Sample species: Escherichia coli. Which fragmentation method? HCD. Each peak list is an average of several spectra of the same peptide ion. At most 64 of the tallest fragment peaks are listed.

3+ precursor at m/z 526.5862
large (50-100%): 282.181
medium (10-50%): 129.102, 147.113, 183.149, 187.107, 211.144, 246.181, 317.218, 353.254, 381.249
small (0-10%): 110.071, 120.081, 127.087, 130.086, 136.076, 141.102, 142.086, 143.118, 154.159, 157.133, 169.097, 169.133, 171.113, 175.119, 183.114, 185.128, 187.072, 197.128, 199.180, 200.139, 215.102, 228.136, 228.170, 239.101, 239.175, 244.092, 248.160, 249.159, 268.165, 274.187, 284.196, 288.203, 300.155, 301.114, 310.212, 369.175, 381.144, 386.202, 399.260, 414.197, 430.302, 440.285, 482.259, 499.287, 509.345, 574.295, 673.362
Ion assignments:
* 147.113 = y1 +K
* 248.160 = y2 +T
* 215.102 = b2 +DV
* 129.102 = y1-H2O
* 130.086 = y1-NH3
* 187.107 = a2
* 110.071 = H immonium
* 120.081 = F immonium
Sequences that fit:
1) DVFSNTHEVTAETK (60%)